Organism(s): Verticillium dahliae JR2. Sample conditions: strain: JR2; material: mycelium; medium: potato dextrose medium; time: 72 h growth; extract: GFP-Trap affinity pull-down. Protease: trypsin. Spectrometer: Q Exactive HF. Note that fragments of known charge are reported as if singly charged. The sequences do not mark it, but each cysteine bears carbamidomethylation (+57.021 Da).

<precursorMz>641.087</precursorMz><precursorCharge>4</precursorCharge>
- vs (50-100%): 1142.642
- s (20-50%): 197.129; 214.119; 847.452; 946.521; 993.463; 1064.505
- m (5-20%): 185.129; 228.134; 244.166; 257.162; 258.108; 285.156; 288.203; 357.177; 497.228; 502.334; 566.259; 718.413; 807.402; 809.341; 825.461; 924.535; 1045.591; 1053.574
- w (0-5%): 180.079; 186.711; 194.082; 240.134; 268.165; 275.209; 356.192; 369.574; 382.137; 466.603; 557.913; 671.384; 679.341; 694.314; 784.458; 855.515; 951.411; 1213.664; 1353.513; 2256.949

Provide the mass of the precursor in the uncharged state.
2560.319 Da, from (m/z − 1.00728) × 4.

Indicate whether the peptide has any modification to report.
The answer is no.

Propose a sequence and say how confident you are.
ALDEHIQADAAAAAAPVVETDGAVKK 99%

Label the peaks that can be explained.
185.13 = b2+ | 197.13 = internal-PV | 214.12 = internal-AAA | 228.13 = internal-GAV | 240.13 = internal-AAP | 258.11 = internal-ADA | 268.17 = internal-APV | 275.21 = y2+ | 285.16 = internal-AAAA | 382.14 = internal-DEH | 497.23 = b9++ | 502.33 = y5+ | 566.26 = b5+ | 679.34 = b6+ | 718.41 = y7+ | 807.40 = b7+ | 847.45 = y8+ | 946.52 = y9+ | 993.46 = b9+ | 1045.59 = y10+ | 1064.51 = b10+ | 1142.64 = y11+ | 1213.66 = y12+

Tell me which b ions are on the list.
b2, b5, b6, b7, b9 and b10.

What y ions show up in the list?
y2, y5, y7, y8, y9, y10, y11 and y12.

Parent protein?
H/ACA ribonucleoprotein complex subunit 2 (BJF96_g2643, A0A2J8FS57), residues 42 to 67.